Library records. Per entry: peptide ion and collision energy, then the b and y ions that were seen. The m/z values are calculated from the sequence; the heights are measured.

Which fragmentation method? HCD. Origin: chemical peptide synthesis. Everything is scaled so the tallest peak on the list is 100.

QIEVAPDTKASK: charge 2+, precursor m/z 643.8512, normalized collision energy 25
1045.552;82 (y10)
916.510;36 (y9)
817.441;77 (y8)
746.404;100 (y7)
541.298;18 (b5)
534.325;14 (y5)
523.280;14 (y10++)
470.261;23 (b4)
371.193;23 (b3)
242.150;41 (b2)

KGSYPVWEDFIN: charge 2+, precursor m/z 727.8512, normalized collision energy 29
1322.642;27 (b11)
1209.557;100 (b10)
1182.547;3 (y9)
1062.489;79 (b9)
1019.483;4 (y8)
947.462;14 (b8)
823.362;4 (y6)
818.420;22 (b7)
661.824;2 (b11++)
637.283;2 (y5)
632.340;41 (b6)
605.282;10 (b10++)
533.272;2 (b5)
531.748;18 (b9++)
474.235;6 (b8++)
436.219;27 (b4)
409.713;4 (b7++)
393.213;2 (y3)
273.156;2 (b3)
246.145;37 (y2)
186.124;1 (b2)
133.061;85 (y1)

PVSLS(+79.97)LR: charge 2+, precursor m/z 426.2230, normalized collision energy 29
754.386;25 (y6)
655.317;67 (y5)
455.201;7 (y3)
288.203;46 (y2)
284.160;16 (b3)
197.128;100 (b2)
175.119;44 (y1)

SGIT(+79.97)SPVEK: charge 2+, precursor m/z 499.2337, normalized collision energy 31
740.323;28 (y6)
559.309;93 (y5)
472.277;94 (y4)
455.718;10 (y8++)
427.207;17 (y7++)
375.224;12 (y3)
276.155;52 (y2)
258.145;60 (b3)
147.113;100 (y1)
145.061;34 (b2)

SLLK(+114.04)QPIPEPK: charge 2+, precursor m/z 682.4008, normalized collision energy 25
1163.678;18 (y9)
1120.636;25 (b9)
1050.594;43 (y8)
894.541;49 (b7)
808.456;44 (y7)
684.404;45 (b5)
680.398;100 (y6)
638.885;5 (y10++)
583.345;4 (y5)
582.343;74 (y9++)
556.345;32 (b4)
525.801;39 (y8++)
470.261;99 (y4)
391.232;10 (b6++)
314.207;10 (b3)
244.166;52 (y2)
201.123;23 (b2)
147.113;4 (y1)

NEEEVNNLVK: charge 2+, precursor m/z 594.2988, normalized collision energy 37
1073.547;3 (y9)
944.505;45 (y8)
829.332;1 (b7)
815.462;49 (y7)
715.289;2 (b6)
686.420;60 (y6)
601.246;4 (b5)
587.351;89 (y5)
502.178;9 (b4)
473.308;34 (y4)
373.135;39 (b3)
359.265;29 (y3)
343.713;1 (y6++)
246.181;55 (y2)
244.093;100 (b2)
147.113;66 (y1)

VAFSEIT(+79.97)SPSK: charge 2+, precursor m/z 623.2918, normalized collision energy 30
1146.508;21 (y10)
1075.471;57 (y9)
928.402;100 (y8)
841.370;25 (y7)
712.328;9 (y6)
599.244;6 (y5)
538.239;46 (y9++)
418.230;27 (y4)
405.213;7 (b4)
331.198;29 (y3)
318.181;20 (b3)
171.113;76 (b2)
147.113;20 (y1)

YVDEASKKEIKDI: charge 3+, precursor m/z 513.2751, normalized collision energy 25
703.862;1 (b12++)
687.877;21 (y12++)
646.348;2 (b11++)
638.343;100 (y11++)
582.301;2 (b10++)
580.830;6 (y10++)
516.308;5 (y9++)
488.308;1 (y4)
480.790;1 (y8++)
378.166;2 (b3)
375.224;1 (y3)
373.226;1 (y6++)
263.139;17 (b2)
247.129;2 (y2)

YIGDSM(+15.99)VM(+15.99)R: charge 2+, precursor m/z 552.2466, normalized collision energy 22
940.423;3 (y8)
827.339;100 (y7)
770.317;4 (y6)
655.290;7 (y5)
568.258;2 (y4)
470.715;8 (y8++)
449.203;4 (b4)
421.223;2 (y3)
414.173;4 (y7++)
334.176;3 (b3)
322.154;2 (y2)
277.155;36 (b2)
175.119;2 (y1)

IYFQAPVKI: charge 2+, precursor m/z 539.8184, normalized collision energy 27
965.545;36 (y8)
947.535;1 (b8)
819.440;5 (b7)
802.482;100 (y7)
720.372;1 (b6)
655.414;14 (y6)
623.319;5 (b5)
552.282;2 (b4)
527.355;22 (y5)
483.276;3 (y8++)
456.318;25 (y4)
424.223;4 (b3)
401.745;6 (y7++)
359.265;1 (y3)
277.155;37 (b2)
260.197;14 (y2)
132.102;3 (y1)